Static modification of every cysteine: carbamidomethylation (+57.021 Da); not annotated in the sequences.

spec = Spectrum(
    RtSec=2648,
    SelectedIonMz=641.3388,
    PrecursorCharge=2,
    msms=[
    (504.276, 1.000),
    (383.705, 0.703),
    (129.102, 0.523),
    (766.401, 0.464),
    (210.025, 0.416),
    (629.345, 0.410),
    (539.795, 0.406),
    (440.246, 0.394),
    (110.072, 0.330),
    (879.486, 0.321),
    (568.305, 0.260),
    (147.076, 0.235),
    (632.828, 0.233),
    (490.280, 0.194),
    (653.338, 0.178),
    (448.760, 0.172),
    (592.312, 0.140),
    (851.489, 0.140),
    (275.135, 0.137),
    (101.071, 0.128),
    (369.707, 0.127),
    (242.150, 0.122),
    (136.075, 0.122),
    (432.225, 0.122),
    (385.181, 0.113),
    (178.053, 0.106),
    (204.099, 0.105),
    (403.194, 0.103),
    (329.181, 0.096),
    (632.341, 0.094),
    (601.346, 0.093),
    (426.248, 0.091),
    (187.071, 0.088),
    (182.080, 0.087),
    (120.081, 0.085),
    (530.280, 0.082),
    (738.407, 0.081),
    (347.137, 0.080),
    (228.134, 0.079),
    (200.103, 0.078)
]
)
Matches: {"MREIVHIQAGQ": "uncertain, 50%", "MREIVHLQAGQ": "uncertain, 50%"}
I/L variants: identical fragment masses.
Peak identities for the first candidate:
101.071	immonium Q
110.072	immonium H
147.076	y1
187.071	y2-NH3
200.103	QA internal
204.099	y2
242.150	IQ internal
275.135	y3
383.705	b6++
385.181	y4-H2O
403.194	y4
440.246	b7++
504.276	b8++
530.280	b4
539.795	b9++
568.305	b10++
601.346	a5
629.345	b5
632.828	parent-NH3++
653.338	y6
738.407	a6
766.401	b6
851.489	a7
879.486	b7

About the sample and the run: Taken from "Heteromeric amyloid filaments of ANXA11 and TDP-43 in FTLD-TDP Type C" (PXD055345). Organism(s): Homo sapiens. Recorded for this sample: material: prefrontal cortex, sarkosyl-insoluble filament extract; clinical group: FTLD-TDP type C; extract: sarkosyl-insoluble, chymotrypsin digest; fraction: 3. The digesting enzyme was chymotrypsin. The measurements used Q Exactive Plus as the mass spectrometer and HCD for fragmentation.